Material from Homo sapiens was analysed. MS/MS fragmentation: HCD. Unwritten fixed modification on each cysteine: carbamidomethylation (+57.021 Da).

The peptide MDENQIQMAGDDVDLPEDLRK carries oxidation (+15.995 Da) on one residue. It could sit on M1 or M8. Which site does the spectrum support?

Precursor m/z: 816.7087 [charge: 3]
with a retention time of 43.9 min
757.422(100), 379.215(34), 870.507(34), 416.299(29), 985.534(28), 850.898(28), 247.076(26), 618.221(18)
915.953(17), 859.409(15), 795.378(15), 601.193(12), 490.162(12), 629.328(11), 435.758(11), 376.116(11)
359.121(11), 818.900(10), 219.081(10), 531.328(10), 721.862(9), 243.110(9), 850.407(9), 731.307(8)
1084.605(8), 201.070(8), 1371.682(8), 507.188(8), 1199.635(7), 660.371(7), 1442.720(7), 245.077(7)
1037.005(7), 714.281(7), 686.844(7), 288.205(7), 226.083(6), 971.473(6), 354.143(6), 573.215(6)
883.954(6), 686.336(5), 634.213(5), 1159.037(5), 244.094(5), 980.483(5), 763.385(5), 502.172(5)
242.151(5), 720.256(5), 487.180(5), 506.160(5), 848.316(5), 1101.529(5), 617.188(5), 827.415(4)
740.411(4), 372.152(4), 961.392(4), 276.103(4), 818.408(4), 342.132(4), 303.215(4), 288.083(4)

It is M8, and not M1, that fits b2 at 247.076, b5 at 618.221 and y16(2+) at 915.953. The peptide is MDENQIQM[Oxidation]AGDDVDLPEDLRK; the site is M8.

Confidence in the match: 99%
Peak assignments:
303.215: y2
416.299: y3
531.328: y4
660.371: y5
757.422: y6
379.215: y6(2+)
870.507: y7
435.758: y7(2+)
985.534: y8
1084.605: y9
1199.635: y10
1371.682: y12
1442.720: y13
721.862: y13(2+)
795.378: y14(2+)
859.409: y15(2+)
915.953: y16(2+)
1037.005: y18(2+)
1101.529: y19(2+)
1159.037: y20(2+)
247.076: b2
376.116: b3
490.162: b4
618.221: b5
731.307: b6
763.385: y14-CH4SO(2+)
827.415: y15-CH4SO(2+)
850.407: y15-H2O(2+)
850.898: y15-NH3(2+)
883.954: y16-CH4SO(2+)
971.473: y17-NH3(2+)
601.193: b5-NH3
714.281: b6-NH3
219.081: a2
226.083: int. EN-H2O
242.151: int. QI
243.110: int. NQ
244.094: int. EN
245.077: int. DE
276.103: int. QM[Oxidation]
288.083: int. GDD
342.132: int. PED
354.143: int. ENQ-H2O
359.121: int. DEN
372.152: int. ENQ
487.180: int. DENQ